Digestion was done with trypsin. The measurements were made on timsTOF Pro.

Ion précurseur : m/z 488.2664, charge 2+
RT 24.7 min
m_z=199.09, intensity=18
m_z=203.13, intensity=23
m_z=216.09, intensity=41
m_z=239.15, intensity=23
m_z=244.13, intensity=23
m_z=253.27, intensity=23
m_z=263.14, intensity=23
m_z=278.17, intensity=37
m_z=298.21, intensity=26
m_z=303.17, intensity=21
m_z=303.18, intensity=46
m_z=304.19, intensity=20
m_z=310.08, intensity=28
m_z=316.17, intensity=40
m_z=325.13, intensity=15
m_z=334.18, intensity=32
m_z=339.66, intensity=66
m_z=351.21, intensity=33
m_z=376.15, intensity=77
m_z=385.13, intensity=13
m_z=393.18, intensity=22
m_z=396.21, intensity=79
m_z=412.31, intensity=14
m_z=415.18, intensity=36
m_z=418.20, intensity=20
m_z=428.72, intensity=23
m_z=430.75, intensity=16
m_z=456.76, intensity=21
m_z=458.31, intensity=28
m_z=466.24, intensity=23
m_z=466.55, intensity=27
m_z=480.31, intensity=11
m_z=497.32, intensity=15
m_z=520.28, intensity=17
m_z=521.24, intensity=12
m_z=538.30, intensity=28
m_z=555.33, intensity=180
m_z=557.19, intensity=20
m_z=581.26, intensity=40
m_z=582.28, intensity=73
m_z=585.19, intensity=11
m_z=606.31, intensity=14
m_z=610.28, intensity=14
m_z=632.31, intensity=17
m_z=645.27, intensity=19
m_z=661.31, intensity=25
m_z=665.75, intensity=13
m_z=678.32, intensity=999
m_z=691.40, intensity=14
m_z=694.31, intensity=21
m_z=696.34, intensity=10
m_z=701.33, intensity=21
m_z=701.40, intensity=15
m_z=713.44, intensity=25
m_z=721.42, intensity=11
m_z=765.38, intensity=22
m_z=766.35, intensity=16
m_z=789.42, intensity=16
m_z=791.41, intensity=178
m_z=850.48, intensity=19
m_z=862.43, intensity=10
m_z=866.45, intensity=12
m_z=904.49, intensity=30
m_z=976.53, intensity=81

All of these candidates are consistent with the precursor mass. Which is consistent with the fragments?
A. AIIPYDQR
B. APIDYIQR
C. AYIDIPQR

Answer: A

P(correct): 99%
Identified fragments: 303.18 = y2, 418.20 = y3, 581.26 = y4, 678.32 = y5, 339.66 = y5 2+, 791.41 = y6, 396.21 = y6 2+, 904.49 = y7, 298.21 = b3, 376.15 = internal PYD